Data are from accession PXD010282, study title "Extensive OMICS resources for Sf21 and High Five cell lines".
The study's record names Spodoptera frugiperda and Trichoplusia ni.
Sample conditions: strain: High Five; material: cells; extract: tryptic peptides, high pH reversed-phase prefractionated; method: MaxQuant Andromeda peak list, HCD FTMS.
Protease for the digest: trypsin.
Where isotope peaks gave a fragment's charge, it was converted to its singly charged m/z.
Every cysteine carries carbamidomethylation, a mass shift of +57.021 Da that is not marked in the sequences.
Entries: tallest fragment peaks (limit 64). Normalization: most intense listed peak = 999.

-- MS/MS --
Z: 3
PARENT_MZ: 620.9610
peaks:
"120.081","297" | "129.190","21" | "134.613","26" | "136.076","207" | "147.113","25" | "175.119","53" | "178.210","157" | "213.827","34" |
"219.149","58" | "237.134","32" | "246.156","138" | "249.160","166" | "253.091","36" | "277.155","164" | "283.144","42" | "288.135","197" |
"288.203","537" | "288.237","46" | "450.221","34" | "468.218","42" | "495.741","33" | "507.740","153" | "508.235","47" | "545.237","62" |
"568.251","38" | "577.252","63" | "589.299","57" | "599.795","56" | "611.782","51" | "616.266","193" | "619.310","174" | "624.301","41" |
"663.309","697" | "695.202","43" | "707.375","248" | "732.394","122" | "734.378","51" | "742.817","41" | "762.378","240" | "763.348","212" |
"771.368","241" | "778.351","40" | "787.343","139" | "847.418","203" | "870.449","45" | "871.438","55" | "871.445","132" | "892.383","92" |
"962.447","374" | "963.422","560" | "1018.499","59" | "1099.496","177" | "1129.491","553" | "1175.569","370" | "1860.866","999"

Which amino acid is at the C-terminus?
That is arginine (R).

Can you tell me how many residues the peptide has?
15 residues.

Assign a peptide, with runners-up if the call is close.
#1 LDRYDVHDDLSEDLR - high, 99%

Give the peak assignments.
immonium Y = 136.08 | y1+ = 175.12 | int(VH) = 237.13 | y2+ = 288.20 | b7++ = 450.22 | b8++ = 507.74 | y10++ = 599.80 | y5+ = 619.31 | b5+ = 663.31 | y6+ = 732.39 | b6+ = 762.38 | b13-H2O++ = 778.35 | b13++ = 787.34 | y7+ = 847.42 | y8+ = 962.45 | y9+ = 1099.50 | b9+ = 1129.49 | parent+ = 1860.87